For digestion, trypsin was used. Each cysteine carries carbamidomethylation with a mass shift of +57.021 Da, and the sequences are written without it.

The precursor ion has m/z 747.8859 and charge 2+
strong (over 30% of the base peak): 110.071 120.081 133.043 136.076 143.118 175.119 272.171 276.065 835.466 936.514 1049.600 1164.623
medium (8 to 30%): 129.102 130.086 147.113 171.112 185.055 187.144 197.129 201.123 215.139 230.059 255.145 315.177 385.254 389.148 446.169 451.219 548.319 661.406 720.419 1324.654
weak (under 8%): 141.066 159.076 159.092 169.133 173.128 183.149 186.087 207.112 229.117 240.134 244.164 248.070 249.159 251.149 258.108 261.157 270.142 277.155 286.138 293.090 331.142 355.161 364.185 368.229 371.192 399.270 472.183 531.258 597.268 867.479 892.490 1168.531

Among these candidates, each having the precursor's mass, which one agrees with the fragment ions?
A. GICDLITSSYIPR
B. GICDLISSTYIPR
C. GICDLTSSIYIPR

The answer is C. The matched b and y ions number 11 for A, 11 for B and 13 for C.

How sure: high, 99%
Peak labels:
936.514: y8
272.171: y2
835.466: y7
276.065: int. CD
133.043: imm. C(cam)
136.076: imm. Y
143.118: a2
1164.623: y10
1049.600: y9
175.119: y1
548.319: y4
255.145: y2-NH3
389.148: int. ICD
171.112: b2
385.254: y3
1324.654: y11
661.406: y5
446.169: b4
201.123: int. SI
215.139: int. LT
451.219: int. SSIY
187.144: int. LT-CO
197.129: int. LT-H2O
229.117: int. DL
331.142: b3
248.070: int. CD-CO
249.159: int. IY-CO
277.155: int. IY
173.128: int. SI-CO
364.185: int. SIY
368.229: y3-NH3